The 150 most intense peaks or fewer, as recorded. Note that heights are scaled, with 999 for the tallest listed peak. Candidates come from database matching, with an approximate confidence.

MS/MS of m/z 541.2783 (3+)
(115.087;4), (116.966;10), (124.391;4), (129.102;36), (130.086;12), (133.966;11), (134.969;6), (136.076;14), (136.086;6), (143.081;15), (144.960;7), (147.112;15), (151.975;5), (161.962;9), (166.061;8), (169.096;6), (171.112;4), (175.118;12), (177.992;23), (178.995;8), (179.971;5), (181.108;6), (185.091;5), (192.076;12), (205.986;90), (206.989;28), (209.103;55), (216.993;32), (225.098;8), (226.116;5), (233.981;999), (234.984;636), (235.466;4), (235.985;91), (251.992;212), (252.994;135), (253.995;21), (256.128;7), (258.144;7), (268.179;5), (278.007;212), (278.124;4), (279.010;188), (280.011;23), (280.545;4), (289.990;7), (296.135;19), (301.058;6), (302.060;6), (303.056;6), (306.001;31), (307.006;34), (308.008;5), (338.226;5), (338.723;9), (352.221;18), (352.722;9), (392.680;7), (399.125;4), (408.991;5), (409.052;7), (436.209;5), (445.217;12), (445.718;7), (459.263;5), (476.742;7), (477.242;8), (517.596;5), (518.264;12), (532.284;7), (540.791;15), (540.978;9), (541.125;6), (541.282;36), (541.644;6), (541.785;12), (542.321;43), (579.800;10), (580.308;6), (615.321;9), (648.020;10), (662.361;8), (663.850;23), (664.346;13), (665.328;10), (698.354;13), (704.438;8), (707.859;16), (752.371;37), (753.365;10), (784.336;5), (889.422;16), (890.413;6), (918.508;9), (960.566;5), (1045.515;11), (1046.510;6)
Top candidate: AHSPALGVHSFSGAQR (prob. 0.90)
Modified residues: none
Theoretical neutral mass: 1620.8121 Da
Precursor error: +0.6 ppm
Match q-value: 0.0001
Protein match: Anaphase-promoting complex subunit 1 (Anapc1, P53995)
Stretches of unproven order: G7-V8, S12-Q15
Assigned peaks: y1 175.118, y5 518.264, y6 665.328, y7 752.371, y8 889.422, y8^2 445.217, y10 1045.515, y11^2 579.800, y12^2 615.321, y13^2 663.850, y15^3 517.596, b2 209.103, b3 296.135, y8-H2O^2 436.209, y14-H2O^2 698.354, b3-H2O 278.124, a2 181.108, y8^2+i 445.718, y13^2+i 664.346, y10+i 1046.510

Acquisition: The sample derives from Mus musculus. The sample: strain: NRAS-mutated mouse melanoma cells; material: cultured melanoma cells; medium: HAM F-12 with 10% fetal bovine serum; extract: anti-ARAF immunoprecipitation, on-bead tryptic digest. The protease used was trypsin. Run on Q Exactive HF-X, fragmented with HCD.